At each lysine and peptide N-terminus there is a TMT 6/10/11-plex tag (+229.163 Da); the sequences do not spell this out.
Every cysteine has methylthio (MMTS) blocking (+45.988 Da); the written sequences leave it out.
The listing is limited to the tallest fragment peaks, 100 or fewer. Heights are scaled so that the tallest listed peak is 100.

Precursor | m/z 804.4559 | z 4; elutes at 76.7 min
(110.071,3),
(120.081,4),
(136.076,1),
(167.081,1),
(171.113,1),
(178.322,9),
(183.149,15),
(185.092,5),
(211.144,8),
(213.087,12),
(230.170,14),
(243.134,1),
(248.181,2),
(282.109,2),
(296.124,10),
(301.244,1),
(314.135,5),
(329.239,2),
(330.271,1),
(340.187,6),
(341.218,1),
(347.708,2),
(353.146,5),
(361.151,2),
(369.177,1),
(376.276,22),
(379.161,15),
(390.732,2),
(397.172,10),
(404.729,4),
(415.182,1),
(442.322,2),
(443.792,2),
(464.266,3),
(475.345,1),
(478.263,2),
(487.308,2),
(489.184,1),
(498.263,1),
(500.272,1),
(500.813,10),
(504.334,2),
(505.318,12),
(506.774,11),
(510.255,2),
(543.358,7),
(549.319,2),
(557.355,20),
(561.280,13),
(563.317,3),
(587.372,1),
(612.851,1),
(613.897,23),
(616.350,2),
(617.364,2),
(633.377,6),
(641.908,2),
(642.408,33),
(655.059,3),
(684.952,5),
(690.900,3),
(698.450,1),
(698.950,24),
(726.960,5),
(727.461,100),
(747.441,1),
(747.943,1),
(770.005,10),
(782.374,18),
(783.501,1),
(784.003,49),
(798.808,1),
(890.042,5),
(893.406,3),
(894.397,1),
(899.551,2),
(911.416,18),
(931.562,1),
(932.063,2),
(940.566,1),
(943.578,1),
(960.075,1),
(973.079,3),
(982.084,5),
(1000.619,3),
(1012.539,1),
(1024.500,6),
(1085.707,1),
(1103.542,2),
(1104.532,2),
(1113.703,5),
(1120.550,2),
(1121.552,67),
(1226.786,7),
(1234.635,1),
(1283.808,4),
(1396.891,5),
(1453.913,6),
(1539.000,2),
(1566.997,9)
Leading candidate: VKAENIIGLGLPDTTIPIECQEK, probability 0.99
Error: -0.5 ppm; Backbone bonds with an ion: 19 of 22; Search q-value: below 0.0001; Residues whose order the peaks leave open: K2-E4, P12-D13
Matched peaks: 727.46 -> b(10)^2; 1121.55 -> y(7); 784.00 -> b(11)^2; 642.41 -> b(8)^2; 698.95 -> b(9)^2; 613.90 -> b(7)^2; 376.28 -> y(1); 557.36 -> b(6)^2; 911.42 -> y(5); 782.37 -> y(4); 183.15 -> LP-CO internal; 230.17 -> intact tag; 561.28 -> y(7)^2; 505.32 -> y(2); 213.09 -> PD internal; 296.12 -> PDT-H2O internal; 500.81 -> b(5)^2; 1567.00 -> b(11); 211.14 -> LP internal; 1226.79 -> b(7); 1453.91 -> b(10); 340.19 -> PIE internal; 633.38 -> y(3); 1024.50 -> y(6); 1113.70 -> b(6); 185.09 -> PD-CO internal; 982.08 -> b(15)-H2O^2; 890.04 -> b(13)^2; 1396.89 -> b(9); 314.14 -> PDT internal; 1283.81 -> b(8); 893.41 -> y(5)-H2O; 1000.62 -> b(5); 1539.00 -> a(11); 329.24 -> b(1); 616.35 -> y(3)-NH3; 443.79 -> b(4)^2; 932.06 -> b(14)-H2O^2 13C; 1104.53 -> y(7)-NH3; 1103.54 -> y(7)-H2O; 487.31 -> y(2)-H2O; 1085.71 -> a(6); 243.13 -> IE internal; 931.56 -> b(14)-H2O^2; 1234.64 -> y(8); 940.57 -> b(14)^2; 415.18 -> PDTT internal; 489.18 -> PIEC internal; 894.40 -> y(5)-NH3; 341.22 -> NII internal; 301.24 -> a(1); 171.11 -> IG internal

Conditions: The sample originates from Mus musculus. Conditions of this sample: strain: C57BL/6J; material: quadriceps muscle; extract: TiO2 phosphopeptide enrichment (acetyl-lysine flow-through); sex: female; mixed groups: young, aged, aged + Corylin, pooled reference. The digesting enzyme was trypsin. Source instrument: Orbitrap Fusion Lumos.